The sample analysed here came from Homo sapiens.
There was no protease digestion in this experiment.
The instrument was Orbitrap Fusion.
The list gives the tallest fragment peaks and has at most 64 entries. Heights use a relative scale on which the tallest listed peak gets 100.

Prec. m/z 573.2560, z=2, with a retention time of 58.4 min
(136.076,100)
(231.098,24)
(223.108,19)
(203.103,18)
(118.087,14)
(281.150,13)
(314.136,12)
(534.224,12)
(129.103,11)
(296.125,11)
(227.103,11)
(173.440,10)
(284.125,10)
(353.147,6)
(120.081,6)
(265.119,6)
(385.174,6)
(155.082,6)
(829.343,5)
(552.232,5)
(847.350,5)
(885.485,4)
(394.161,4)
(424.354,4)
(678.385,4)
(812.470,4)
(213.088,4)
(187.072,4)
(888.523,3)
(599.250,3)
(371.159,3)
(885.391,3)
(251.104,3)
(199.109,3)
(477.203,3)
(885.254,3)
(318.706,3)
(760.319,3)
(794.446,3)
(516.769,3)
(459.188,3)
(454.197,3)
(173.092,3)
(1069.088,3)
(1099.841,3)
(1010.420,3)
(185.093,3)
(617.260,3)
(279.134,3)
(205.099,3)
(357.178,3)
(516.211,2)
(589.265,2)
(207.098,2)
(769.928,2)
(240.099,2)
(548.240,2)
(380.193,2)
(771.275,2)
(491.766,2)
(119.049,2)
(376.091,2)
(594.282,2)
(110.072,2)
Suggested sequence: TEYTGPESYV (0.99)
Molecular formula: C51H72N10O20 | Calculated mass: 1144.4924 Da | Explained intensity: 69% | Cleavages seen: 5 of 9 | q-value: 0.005 | Residues the ladder does not order: T1-E2, T4-G5, P6-S8
Fragment annotation: 118.09 = y1, 281.15 = y2, 594.28 = y5, 231.10 = b2, 394.16 = b3, 552.23 = b5, 213.09 = b2-H2O, 477.20 = b4-H2O, 534.22 = b5-H2O, 760.32 = b7-H2O, 847.35 = b8-H2O, 1010.42 = b9-H2O, 203.10 = a2, 155.08 = int(GP), 199.11 = int(PE-CO), 223.11 = int(SY-CO), 227.10 = int(PE), 251.10 = int(SY), 265.12 = int(YT), 284.13 = int(GPE), 296.13 = int(PES-H2O), 314.14 = int(PES), 371.16 = int(GPES), 385.17 = int(TGPE), 136.08 = Y immonium